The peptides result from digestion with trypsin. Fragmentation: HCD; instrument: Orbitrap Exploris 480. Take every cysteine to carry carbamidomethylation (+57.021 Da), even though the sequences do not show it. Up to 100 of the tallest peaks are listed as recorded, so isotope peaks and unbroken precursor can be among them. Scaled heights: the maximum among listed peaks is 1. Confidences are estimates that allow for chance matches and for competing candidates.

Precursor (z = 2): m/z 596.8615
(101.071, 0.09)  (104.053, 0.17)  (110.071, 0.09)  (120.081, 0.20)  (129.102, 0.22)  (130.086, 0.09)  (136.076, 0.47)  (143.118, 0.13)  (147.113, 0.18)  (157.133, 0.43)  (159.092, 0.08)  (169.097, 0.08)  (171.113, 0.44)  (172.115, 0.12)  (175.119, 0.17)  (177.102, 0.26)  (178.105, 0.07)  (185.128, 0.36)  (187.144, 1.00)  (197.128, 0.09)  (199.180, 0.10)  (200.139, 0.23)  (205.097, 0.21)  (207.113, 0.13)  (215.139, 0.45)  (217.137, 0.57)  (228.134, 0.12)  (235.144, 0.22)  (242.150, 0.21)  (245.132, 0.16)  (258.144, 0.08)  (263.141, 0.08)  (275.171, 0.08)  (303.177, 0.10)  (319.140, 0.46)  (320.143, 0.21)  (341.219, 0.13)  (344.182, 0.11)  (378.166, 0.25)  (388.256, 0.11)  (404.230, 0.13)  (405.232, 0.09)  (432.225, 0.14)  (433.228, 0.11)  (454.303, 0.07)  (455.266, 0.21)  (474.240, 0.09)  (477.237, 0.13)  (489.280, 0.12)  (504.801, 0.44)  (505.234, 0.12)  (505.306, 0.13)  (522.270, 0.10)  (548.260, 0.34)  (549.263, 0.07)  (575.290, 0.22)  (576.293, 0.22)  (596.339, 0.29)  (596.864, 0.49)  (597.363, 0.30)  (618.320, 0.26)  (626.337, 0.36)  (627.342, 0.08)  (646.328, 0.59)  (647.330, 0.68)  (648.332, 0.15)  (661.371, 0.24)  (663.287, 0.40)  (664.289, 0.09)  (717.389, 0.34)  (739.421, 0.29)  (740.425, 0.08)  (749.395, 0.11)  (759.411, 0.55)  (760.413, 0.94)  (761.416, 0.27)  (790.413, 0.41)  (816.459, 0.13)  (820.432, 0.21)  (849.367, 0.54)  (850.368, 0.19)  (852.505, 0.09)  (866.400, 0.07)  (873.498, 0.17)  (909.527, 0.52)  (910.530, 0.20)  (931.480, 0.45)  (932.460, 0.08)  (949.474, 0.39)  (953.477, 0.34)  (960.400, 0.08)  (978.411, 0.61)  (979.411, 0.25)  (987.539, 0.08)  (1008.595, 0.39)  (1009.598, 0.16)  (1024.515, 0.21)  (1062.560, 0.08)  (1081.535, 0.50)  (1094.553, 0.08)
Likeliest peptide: AIVGLLHNISR
Estimated confidence: firm
Modified residues: none
Calculated mass: 1191.7088 Da
Precursor error: -0.3 ppm
Matched intensity: 21%
Bond coverage: 7 of 10
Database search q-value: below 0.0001
Observed mass: 1191.708 Da
Residues the ladder does not order: A1-I2, N8-S10
Fragment assignments: immonium H (110.071); a2 (157.133); y1 (175.119); b2 (185.128); b4 (341.219); b5 (454.303); y8^2+ (455.266); y4 (489.280); y9^2+ (504.801); y9^2+ iso1 (505.306); p^2+ (596.864); p^2+ iso1 (597.363); y5 (626.337); y5 iso1 (627.342); y6 (739.421); y6 iso1 (740.425); y7 (852.505); y8 (909.527); y8 iso1 (910.530); y9 (1008.595); y9 iso1 (1009.598)
Probable second peptide in the scan: LGAYECILQK/2 at m/z 597.81, with y1 (147.113); b2 (171.113); b3 (242.150); y2 (275.171); y3 (388.256); y5 (661.371); y6 (790.413); y7 (953.477); y8 (1024.515); y9 (1081.535)